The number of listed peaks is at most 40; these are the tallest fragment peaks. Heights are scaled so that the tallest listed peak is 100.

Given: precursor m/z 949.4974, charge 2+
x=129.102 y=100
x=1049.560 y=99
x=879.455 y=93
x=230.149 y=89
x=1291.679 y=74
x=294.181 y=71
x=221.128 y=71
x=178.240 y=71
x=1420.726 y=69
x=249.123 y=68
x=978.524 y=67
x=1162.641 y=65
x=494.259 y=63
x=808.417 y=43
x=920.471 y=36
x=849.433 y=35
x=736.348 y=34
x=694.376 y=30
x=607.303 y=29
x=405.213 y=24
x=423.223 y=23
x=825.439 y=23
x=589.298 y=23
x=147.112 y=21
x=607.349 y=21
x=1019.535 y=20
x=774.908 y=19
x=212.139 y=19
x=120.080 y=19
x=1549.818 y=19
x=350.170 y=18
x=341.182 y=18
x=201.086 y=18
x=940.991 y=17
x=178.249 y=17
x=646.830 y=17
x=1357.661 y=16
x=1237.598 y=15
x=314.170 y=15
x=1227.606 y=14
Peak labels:
147.112  y1
294.181  y2
423.223  y3
494.259  y4
607.349  y5
694.376  y6
808.417  y7
879.455  y8
978.524  y9
1049.560  y10
1162.641  y11
1291.679  y12
1420.726  y13
774.908  y14++
825.439  y15++
249.123  b2
350.170  b3
607.303  b5
736.348  b6
849.433  b7
920.471  b8
1019.535  b9
129.102  y1-H2O
405.213  y3-H2O
589.298  b5-H2O
221.128  a2
940.991  precursor-NH3++
201.086  AE internal
212.139  TK-H2O internal
230.149  TK internal
314.170  ELA internal
120.080  imm(F)
Likeliest peptide: TFTKEELAVANSIAEFK
ID confidence: 99%
Alternatives: nothing close
PTMs: none
Calculated mass: 1896.9833 Da
Precursor mass error: -1.6 ppm
Share of listed intensity explained: 88%
Bonds covered: 15 of 16
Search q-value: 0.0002

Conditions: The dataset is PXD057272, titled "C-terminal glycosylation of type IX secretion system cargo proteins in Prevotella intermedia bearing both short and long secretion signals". Species sampled: Prevotella intermedia ATCC 25611 = DSM 20706. Anaerobic culture 24 h; membrane, vesicle and culture fluid fractions; partial TFMS deglycosylation; SDS-PAGE into 12 gel segments, in-gel trypsin digestion; nanoLC-MS/MS on Orbitrap Fusion Lumos with FAIMS (-25/-45 V), HCD and targeted CID. Digestion of the proteins employed trypsin. Instrument and fragmentation method: Orbitrap Fusion Lumos, HCD.